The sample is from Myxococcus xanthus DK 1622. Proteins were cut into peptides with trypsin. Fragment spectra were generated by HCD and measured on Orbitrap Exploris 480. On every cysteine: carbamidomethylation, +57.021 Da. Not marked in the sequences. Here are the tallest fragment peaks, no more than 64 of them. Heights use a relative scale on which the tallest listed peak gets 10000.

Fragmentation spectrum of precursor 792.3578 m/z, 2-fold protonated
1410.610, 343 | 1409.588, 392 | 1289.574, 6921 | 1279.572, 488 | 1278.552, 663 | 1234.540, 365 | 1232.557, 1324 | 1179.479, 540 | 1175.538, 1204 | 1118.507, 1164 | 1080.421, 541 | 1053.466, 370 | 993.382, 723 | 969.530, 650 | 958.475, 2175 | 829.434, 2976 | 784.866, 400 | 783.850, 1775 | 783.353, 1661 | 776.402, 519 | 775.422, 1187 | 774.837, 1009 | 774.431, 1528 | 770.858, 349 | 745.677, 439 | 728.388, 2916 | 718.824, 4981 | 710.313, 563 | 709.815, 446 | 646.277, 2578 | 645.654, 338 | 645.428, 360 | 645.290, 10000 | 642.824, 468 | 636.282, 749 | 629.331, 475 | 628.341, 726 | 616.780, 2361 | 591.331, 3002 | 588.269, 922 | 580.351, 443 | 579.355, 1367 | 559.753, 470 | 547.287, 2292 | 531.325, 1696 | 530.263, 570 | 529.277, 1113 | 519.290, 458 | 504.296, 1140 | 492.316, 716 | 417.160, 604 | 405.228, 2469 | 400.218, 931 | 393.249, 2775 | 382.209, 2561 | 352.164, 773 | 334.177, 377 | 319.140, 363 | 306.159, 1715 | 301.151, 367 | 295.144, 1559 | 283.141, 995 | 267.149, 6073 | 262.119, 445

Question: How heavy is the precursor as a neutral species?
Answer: The calculation (m/z − 1.00728) × 2 returns 1582.701 Da.

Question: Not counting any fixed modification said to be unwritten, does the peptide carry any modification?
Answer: No.

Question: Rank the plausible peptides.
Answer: FFGGGCETHSVVMR - 99%

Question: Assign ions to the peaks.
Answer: internal FGG (262.119); a2+ (267.149); b2+ (295.144); y2+ (306.159); internal FGGG (319.140); b3+ (352.164); y3+ (405.228); y4+ (504.296); y9++ (559.753); y10++ (588.269); y5+ (591.331); y11++ (616.780); y12-H2O++ (636.282); y12++ (645.290); y13-H2O++ (709.815); y13-NH3++ (710.313); y13++ (718.824); y6+ (728.388); parent-H2O++ (783.353); parent-NH3++ (783.850); y7+ (829.434); y8+ (958.475); b9+ (993.382); b10+ (1080.421); y9+ (1118.507); y10+ (1175.538); b11+ (1179.479); y11+ (1232.557); b12+ (1278.552); y12+ (1289.574); b13+ (1409.588)

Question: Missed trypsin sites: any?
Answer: Count: 0.

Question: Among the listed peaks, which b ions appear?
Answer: b2, b3, b9, b10, b11, b12 and b13.

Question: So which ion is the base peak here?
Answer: Peak m/z 645.290 -> y12++: the last 12 residues (GGGCETHSVVMR), charge 2+.